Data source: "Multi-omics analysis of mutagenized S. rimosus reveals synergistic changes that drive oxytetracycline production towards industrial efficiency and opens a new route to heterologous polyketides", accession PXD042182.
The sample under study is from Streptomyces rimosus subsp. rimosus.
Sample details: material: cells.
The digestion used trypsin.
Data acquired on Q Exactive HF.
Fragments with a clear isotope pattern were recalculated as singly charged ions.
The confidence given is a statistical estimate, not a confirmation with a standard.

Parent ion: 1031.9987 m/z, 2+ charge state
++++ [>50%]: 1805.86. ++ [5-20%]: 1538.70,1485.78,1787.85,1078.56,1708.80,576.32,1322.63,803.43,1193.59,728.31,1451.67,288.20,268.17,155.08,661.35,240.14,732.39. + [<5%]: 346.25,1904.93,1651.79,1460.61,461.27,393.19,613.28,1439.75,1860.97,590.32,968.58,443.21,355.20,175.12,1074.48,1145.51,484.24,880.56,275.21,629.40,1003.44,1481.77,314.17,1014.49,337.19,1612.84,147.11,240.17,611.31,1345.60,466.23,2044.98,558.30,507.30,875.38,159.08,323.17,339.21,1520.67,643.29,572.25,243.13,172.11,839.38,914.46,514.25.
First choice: ASVPGLSEEDFQAAAEDAKK
Chance of being right: 0.99
Modifications: none
Molecular formula: C88H139N23O34
Calculated monoisotopic mass: 2061.9855 Da
Share of listed intensity explained: 70%
Precursor neutral mass: 2061.983 Da
Peak labels: 147.11 y1; 275.21 y2; 346.25 y3; 461.27 y4; 590.32 y5; 661.35 y6; 732.39 y7; 803.43 y8; 1078.56 y10; 1193.59 y11; 1322.63 y12; 1451.67 y13; 1538.70 y14; 1651.79 y15; 1708.80 y16; 1805.86 y17; 1904.93 y18; 159.08 b2; 355.20 b4; 914.46 y9-17; 1787.85 y17-18; 240.14 b3-18; 337.19 b4-18; 507.30 b6-18; 155.08 internal PG; 268.17 internal PGL; 484.24 internal PGLSE; 613.28 internal PGLSEE